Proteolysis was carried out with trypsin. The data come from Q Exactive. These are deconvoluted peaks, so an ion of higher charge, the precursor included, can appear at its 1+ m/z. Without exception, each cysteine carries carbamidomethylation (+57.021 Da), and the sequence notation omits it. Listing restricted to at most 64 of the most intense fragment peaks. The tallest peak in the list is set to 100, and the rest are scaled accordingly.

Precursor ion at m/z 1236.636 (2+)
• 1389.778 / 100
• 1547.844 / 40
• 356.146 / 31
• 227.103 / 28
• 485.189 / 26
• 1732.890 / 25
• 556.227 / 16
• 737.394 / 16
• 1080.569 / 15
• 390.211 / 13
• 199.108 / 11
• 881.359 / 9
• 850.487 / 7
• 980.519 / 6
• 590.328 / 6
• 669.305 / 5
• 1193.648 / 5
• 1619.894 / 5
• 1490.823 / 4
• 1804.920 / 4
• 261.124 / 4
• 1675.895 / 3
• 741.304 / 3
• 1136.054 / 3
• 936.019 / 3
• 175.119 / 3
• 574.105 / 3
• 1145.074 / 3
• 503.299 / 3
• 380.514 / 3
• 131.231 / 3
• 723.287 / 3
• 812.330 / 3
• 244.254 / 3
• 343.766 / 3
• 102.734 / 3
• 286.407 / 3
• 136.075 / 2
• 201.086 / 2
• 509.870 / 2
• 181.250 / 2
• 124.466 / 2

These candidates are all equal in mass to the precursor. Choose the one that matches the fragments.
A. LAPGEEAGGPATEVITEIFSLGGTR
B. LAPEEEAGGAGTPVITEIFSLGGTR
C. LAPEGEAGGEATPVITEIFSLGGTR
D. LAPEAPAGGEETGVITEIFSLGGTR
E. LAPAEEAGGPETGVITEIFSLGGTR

B, i.e. LAPEEEAGGAGTPVITEIFSLGGTR. Count the b and y ions that match: 9 for A, 13 for B, 11 for C, 8 for D and 8 for E.

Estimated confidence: very high, 99%
Peak identities:
| m/z | ion |
|---|---|
| 1389.78 | y13 |
| 1547.84 | y15 |
| 356.15 | internal-PEE |
| 227.10 | internal-PE |
| 485.19 | internal-PEEE |
| 556.23 | internal-PEEEA |
| 737.39 | y7 |
| 1080.57 | y10 |
| 390.21 | y4 |
| 199.11 | internal-TP |
| 850.49 | y8 |
| 590.33 | y6 |
| 669.31 | b6 |
| 1193.65 | y11 |
| 1490.82 | y14 |
| 1675.90 | y17 |
| 1136.05 | y23-NH3^2 |
| 175.12 | y1 |
| 503.30 | y5 |
| 201.09 | internal-EA |